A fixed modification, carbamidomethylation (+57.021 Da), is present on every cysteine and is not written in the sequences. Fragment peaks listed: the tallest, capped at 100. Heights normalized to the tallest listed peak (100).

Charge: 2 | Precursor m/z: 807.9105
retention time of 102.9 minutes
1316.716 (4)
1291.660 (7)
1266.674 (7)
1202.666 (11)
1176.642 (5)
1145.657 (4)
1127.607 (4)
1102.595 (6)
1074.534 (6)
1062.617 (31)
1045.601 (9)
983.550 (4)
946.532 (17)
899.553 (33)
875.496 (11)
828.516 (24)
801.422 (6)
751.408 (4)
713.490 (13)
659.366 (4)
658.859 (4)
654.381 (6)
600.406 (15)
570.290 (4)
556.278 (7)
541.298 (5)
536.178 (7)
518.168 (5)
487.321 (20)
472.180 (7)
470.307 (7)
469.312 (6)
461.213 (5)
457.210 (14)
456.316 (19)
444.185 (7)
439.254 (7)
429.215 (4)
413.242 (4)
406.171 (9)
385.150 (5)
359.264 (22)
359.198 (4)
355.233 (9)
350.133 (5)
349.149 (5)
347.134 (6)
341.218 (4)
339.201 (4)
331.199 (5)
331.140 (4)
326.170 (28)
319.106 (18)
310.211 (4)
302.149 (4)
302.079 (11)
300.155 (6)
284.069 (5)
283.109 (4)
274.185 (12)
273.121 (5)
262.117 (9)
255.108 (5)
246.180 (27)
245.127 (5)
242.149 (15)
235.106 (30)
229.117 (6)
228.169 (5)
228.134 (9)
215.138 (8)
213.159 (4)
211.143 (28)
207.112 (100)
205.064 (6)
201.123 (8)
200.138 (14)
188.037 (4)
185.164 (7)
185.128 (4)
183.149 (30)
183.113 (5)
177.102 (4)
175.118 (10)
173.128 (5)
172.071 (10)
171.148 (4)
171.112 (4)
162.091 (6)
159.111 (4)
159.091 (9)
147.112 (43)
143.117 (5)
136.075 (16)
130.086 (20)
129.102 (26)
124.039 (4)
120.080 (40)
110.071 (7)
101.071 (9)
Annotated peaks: 147.112 y1, 246.180 y2, 359.264 y3, 487.321 y4, 600.406 y5, 713.490 y6, 828.516 y7, 899.553 y8, 1062.617 y9, 1266.674 y11, 235.106 b2, 349.149 b3, 406.171 b4, 129.102 y1-H2O, 130.086 y1-NH3, 228.169 y2-H2O, 469.312 y4-H2O, 1145.657 y10-CH4SO, 1202.666 y11-CH4SO, 1316.716 y12-CH4SO, 331.140 b3-H2O, 536.178 b5-NH3, 207.112 a2, 172.071 internal NG, 185.164 internal LV-CO, 201.123 internal DL-CO, 205.064 internal GM(+15.99), 213.159 internal LV, 229.117 internal DL, 242.149 internal LQ, 262.117 internal FN, 300.155 internal ADL, 319.106 internal NGM(+15.99), 341.218 internal QLV, 350.133 internal YAD, 355.233 internal LLQ, 101.071 immonium Q, 120.080 immonium F, 136.075 immonium Y
ID: SFNGM(+15.99)YADLLQLVK
Conf.: 0.99
Chemical formula: C73H115N17O22S; Calculated mass: 1613.8123 Da; Backbone bonds with an ion: 12 of 13; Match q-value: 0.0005; Organism: Homo sapiens; Precursor neutral mass: 1613.806 Da; Specificity: one end was not made by the enzyme

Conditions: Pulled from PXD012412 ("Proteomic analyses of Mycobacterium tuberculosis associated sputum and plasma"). The study covers Mycobacterium tuberculosis and Homo sapiens. The sample: extract: FASP tryptic digest. Enzyme: trypsin. Fragmentation was carried out by HCD, with Q Exactive as the instrument.